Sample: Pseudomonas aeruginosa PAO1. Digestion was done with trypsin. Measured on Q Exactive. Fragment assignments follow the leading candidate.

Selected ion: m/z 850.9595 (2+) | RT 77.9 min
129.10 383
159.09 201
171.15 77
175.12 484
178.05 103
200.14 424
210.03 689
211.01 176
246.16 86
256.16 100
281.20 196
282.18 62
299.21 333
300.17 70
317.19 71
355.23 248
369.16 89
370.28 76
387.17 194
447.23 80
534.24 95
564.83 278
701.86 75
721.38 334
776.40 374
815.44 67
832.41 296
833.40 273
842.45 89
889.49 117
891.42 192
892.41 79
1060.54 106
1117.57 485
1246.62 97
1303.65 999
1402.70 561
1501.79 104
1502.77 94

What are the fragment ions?
y13	1303.65
y14	1402.70
y11	1117.57
y1	175.12
b2	200.14
y7	776.40
b3	299.21
b3-H2O	281.20
y8	889.49
y10	1060.54
y15	1501.79
internal VVG	256.16
y12	1246.62
prec-NH3++	842.45
y2	246.16
y14++	701.86
y16++	815.44
b3-NH3	282.18

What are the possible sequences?
AKVVGEGGNLGMTQLAR
Match probability: 0.99